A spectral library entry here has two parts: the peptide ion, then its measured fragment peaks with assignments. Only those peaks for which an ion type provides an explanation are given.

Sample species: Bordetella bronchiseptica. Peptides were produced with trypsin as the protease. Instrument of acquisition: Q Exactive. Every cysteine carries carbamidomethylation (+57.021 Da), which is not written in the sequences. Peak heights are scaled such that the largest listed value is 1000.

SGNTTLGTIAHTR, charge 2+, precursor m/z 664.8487
110.072 (369) = immonium H
112.087 (185) = immonium R-NH3
117.066 (70) = a2
145.061 (127) = b2
158.093 (201) = y1-NH3
159.076 (73) = internal-GT
171.114 (56) = internal-LG
175.119 (758) = y1
198.087 (101) = internal-NT-H2O
215.140 (74) = internal-TL
216.098 (123) = internal-NT
255.108 (52) = internal-GNT-H2O
259.105 (186) = b3
259.140 (100) = y2-NH3
273.118 (140) = internal-GNT
276.167 (174) = y2
342.141 (86) = b4-H2O
396.201 (84) = y3-NH3
413.226 (144) = y3
443.188 (111) = b5-H2O
484.263 (209) = y4
597.347 (141) = y5
698.397 (186) = y6
755.418 (1000) = y7
868.500 (639) = y8
969.548 (423) = y9
1070.587 (104) = y10
Estimated confidence: high

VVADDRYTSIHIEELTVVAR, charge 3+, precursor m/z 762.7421
102.056 (67) = immonium E
110.072 (1000) = immonium H
112.088 (23) = immonium R-NH3
136.076 (389) = immonium Y
143.118 (71) = internal-VA-CO
158.093 (36) = y1-NH3
171.113 (46) = internal-VA
171.150 (182) = a2
175.119 (166) = y1
197.130 (19) = internal-LT-H2O
199.145 (98) = b2
201.124 (25) = internal-SI
215.139 (42) = internal-LT
223.156 (82) = internal-IH-CO
243.134 (33) = internal-IE
246.156 (34) = y2
251.151 (52) = internal-IH
345.225 (23) = y3
372.177 (20) = internal-IEE
444.292 (41) = y4
545.342 (96) = y5
583.836 (43) = y10++
629.320 (65) = b11++
658.426 (105) = y6
750.388 (17) = b13++
750.886 (17) = b13++ isotope
787.472 (136) = y7
814.904 (17) = b14++
898.498 (26) = y8-H2O
916.512 (392) = y8
989.475 (35) = b9-H2O
1007.480 (69) = b9
1029.595 (240) = y9
1044.538 (40) = y18++
1092.574 (135) = a10
1120.566 (303) = b10
1166.657 (49) = y10
1257.615 (34) = b11
Estimated confidence: high

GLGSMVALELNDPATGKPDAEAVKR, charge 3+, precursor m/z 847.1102
104.053 (174) = immonium M
141.103 (67) = internal-PA-CO
143.118 (597) = a2
145.061 (105) = internal-GS
157.133 (208) = internal-AL-CO
159.077 (79) = internal-TG
169.098 (153) = internal-PA
171.113 (399) = b2
175.119 (585) = y1
185.129 (237) = internal-AL
186.124 (130) = internal-GK
200.140 (83) = a3
215.139 (174) = internal-LE-CO
228.135 (177) = b3
243.134 (215) = internal-LE
252.134 (97) = internal-PAT-H2O
258.090 (200) = internal-GSM-H2O
270.145 (166) = internal-PAT
276.102 (98) = internal-GSM
287.172 (100) = a4
297.156 (238) = b4-H2O
302.155 (86) = internal-MVA
314.172 (229) = internal-ALE
315.168 (154) = b4
343.160 (104) = internal-LND
357.177 (67) = internal-ELN
413.238 (86) = internal-VALE
418.215 (76) = a5
428.198 (231) = b5-H2O
446.210 (200) = b5
455.261 (196) = internal-PATGK
473.321 (84) = y4
527.265 (155) = b6-H2O
670.372 (496) = y13++
673.404 (254) = y6
841.449 (175) = y16++
885.478 (1000) = y8
905.970 (236) = y17++
962.513 (206) = y18++
998.032 (337) = y19++
1047.557 (163) = y20++
1070.597 (238) = y10
1113.085 (67) = y21++
1171.640 (149) = y11
1339.739 (615) = y13
1454.760 (81) = y14
1568.814 (69) = y15
Estimated confidence: high

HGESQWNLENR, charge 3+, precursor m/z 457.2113
101.071 (77) = immonium Q
102.055 (64) = immonium E
110.072 (1000) = immonium H
112.088 (68) = immonium R-NH3
129.112 (22) = immonium R
158.092 (58) = y1-NH3
159.077 (56) = internal-GE-CO
159.092 (721) = immonium W
167.093 (182) = a2
175.119 (232) = y1
187.071 (48) = internal-GE
189.087 (38) = internal-ES-CO
195.088 (205) = b2
200.139 (40) = internal-NL-CO
216.098 (23) = internal-SQ
217.082 (45) = internal-ES
228.135 (29) = internal-NL
272.136 (85) = y2-NH3
289.162 (225) = y2
301.129 (25) = internal-WN
306.119 (110) = b3-H2O
324.130 (108) = b3
383.167 (25) = a4
393.151 (84) = b4-H2O
411.164 (66) = b4
418.205 (159) = y3
521.211 (91) = b5-H2O
531.290 (177) = y4
539.221 (168) = b5
628.303 (113) = y5-NH3
645.333 (172) = y5
814.383 (26) = y6-NH3
831.414 (31) = y6
Estimated confidence: high

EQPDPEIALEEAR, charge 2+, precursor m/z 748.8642
101.071 (89) = immonium Q
102.055 (299) = a1
112.087 (40) = immonium R-NH3
158.093 (48) = y1-NH3
175.119 (319) = y1
185.091 (233) = internal-PD-CO
185.129 (50) = internal-IA
199.107 (193) = internal-PE-CO
213.087 (617) = internal-PD
227.102 (485) = internal-PE
230.113 (70) = a2
240.097 (392) = b2-H2O
241.081 (162) = b2-NH3
246.155 (207) = y2
258.108 (328) = b2
340.186 (132) = internal-PEI
342.130 (41) = internal-DPE
375.198 (101) = y3
439.183 (117) = internal-PDPE
504.241 (152) = y4
514.273 (105) = y9++
552.267 (41) = internal-PDPEI
617.324 (209) = y5
688.362 (500) = y6
801.444 (336) = y7
930.487 (91) = y8
1027.540 (1000) = y9
1142.574 (84) = y10
1239.620 (546) = y11
Estimated confidence: high

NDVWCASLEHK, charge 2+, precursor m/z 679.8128
102.056 (90) = immonium E
110.072 (635) = immonium H
129.103 (453) = y1-H2O
130.087 (166) = y1-NH3
147.113 (247) = y1
159.091 (343) = immonium W
202.081 (289) = a2
230.077 (1000) = b2
232.075 (65) = internal-CA
266.162 (205) = y2-H2O
267.107 (85) = internal-EH
284.172 (361) = y2
312.121 (132) = b3-NH3
329.146 (470) = b3
347.116 (94) = internal-WC
613.330 (124) = y5
684.369 (180) = y6
844.399 (266) = y7
1030.482 (356) = y8
Estimated confidence: high